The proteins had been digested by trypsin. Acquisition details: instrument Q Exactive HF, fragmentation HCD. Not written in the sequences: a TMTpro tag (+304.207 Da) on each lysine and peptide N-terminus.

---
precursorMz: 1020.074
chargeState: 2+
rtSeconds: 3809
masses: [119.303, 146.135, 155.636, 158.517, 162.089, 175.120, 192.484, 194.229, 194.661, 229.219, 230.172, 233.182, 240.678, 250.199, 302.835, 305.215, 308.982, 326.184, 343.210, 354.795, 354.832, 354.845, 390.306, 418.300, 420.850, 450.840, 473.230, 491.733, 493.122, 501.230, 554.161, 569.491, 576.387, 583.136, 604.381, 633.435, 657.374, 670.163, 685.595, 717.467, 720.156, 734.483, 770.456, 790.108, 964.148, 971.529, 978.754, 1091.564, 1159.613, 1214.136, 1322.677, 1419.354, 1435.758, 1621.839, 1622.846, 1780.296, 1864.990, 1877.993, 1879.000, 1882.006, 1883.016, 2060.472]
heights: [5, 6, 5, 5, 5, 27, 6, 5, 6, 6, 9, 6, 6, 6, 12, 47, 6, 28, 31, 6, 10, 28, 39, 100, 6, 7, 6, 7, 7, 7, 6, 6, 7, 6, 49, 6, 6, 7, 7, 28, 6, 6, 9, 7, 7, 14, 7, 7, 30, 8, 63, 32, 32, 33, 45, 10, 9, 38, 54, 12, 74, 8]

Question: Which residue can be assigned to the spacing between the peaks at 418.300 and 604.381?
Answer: Between the peaks lies a gap of 186.081, matching tryptophan (W), for which the residue mass is 186.079.

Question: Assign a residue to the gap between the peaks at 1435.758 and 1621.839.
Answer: Spacing 186.081 -> tryptophan (W), residue mass 186.079.

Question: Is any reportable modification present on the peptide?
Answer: Negative.

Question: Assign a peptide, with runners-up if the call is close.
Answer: LWIYSTSNLASGVPAR
Est. probability: 99%

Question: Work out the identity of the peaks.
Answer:
y_1	175.120
whole tag	305.215
y_3-NH3	326.184
y_3	343.210
a_1	390.306
b_1	418.300
a_2	576.387
b_2	604.381
y_7	657.374
b_3	717.467
y_8	770.456
y_10	971.529
y_12	1159.613
y_13	1322.677
y_14	1435.758
y_15	1621.839
y_15 isotope	1622.846